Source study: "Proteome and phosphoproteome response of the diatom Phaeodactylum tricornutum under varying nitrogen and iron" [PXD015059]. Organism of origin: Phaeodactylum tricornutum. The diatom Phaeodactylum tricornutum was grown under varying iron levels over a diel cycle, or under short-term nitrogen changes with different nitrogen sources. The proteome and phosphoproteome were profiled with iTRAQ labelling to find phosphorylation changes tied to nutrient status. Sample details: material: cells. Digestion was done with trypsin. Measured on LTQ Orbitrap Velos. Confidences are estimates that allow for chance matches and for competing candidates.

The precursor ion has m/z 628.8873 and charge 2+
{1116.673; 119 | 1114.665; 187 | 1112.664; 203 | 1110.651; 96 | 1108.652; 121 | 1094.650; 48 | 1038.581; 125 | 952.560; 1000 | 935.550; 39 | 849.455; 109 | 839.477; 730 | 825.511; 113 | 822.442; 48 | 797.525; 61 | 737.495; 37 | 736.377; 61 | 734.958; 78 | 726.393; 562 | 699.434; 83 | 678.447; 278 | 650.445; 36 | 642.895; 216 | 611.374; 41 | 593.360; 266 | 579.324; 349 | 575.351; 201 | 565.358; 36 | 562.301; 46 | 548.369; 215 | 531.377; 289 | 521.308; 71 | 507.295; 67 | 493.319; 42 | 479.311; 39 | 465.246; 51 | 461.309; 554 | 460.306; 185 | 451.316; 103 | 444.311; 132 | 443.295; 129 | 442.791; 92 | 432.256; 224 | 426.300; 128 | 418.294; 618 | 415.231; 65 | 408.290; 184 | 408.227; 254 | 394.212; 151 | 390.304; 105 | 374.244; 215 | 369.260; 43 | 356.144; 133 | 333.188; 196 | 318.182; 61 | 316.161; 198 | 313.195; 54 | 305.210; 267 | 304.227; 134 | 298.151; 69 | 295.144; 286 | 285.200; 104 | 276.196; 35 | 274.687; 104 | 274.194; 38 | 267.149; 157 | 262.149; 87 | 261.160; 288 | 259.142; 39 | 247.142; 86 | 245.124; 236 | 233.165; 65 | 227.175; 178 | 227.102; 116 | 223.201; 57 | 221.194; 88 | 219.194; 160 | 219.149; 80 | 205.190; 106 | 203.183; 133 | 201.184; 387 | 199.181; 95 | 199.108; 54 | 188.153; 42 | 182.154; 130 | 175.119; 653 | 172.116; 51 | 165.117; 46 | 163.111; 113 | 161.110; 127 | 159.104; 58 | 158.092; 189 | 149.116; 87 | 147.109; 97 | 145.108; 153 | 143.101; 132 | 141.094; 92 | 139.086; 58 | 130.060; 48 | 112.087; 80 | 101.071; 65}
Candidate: (+304.21)-IIFFVASR
Match probability: 0.99
PTMs: an iTRAQ 8-plex tag on the N-terminus; Molecular formula: C54[13C]7H97N14[15N]O13; Theoretical neutral mass: 1255.7595 Da; Matched intensity: 38%; Order not shown by the fragments: none
Marked peaks: 112.087 = Imm-R-NH3 | 158.092 = y1-NH3 | 175.119 = y1 | 245.124 = y2-NH3 | 262.149 = y2 | 305.210 = whole tag | 316.161 = y3-NH3 | 318.182 = int. FVA | 333.188 = y3 | 390.304 = a1 | 394.212 = int. FFV | 408.227 = int. IFF | 415.231 = y4-NH3 | 418.294 = b1 | 432.256 = y4 | 465.246 = int. FFVA | 507.295 = int. IFFV | 531.377 = b2 | 562.301 = y5-NH3 | 579.324 = y5 | 678.447 = b3 | 726.393 = y6 | 797.525 = a4 | 822.442 = y7-NH3 | 825.511 = b4 | 839.477 = y7